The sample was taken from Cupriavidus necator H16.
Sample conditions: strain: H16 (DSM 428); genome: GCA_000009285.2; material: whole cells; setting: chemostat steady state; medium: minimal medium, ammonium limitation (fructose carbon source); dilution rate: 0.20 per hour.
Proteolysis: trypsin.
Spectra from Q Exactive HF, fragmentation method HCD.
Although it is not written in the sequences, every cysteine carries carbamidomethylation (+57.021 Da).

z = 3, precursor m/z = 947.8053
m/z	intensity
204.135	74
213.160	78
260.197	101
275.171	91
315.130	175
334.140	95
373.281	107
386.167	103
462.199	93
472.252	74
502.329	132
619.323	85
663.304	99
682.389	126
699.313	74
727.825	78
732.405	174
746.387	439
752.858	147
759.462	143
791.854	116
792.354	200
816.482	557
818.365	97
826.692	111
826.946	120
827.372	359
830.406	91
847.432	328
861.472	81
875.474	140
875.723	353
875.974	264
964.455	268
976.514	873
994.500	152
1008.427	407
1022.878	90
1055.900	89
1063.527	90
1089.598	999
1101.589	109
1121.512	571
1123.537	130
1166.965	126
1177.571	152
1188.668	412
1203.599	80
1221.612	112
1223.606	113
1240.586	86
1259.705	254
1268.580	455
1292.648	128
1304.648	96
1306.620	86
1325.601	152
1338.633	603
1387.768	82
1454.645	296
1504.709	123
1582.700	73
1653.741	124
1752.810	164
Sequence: FREETETDLFGEQAVLCGGTVELIK (0.99)
Formula: C124H197N31O43S
Monoisotopic mass: 2840.3902 Da
Error: +1.4 ppm
Cleavages seen: 16 of 24
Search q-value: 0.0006
From protein: Ketol-acid reductoisomerase (NADP(+)) (ilvC, Q0KCU2)
Species: Cupriavidus necator
Measured neutral mass: 2840.394 Da
Peak labels: {"260.197": "y2", "373.281": "y3", "502.329": "y4", "759.462": "y7", "816.482": "y8", "976.514": "y9", "1089.598": "y10", "1188.668": "y11", "1259.705": "y12", "1387.768": "y13", "663.304": "b5", "792.354": "b6", "1008.427": "b8", "1121.512": "b9", "1268.580": "b10", "1325.601": "b11", "1454.645": "b12", "727.825": "b12^2", "1582.700": "b13", "791.854": "b13^2", "1653.741": "b14", "827.372": "b14^2", "1752.810": "b15", "818.365": "b14-H2O^2", "1240.586": "a10", "213.160": "int. VL", "315.130": "int. GEQ", "334.140": "int. FGE", "386.167": "int. GEQA", "462.199": "int. FGEQ"}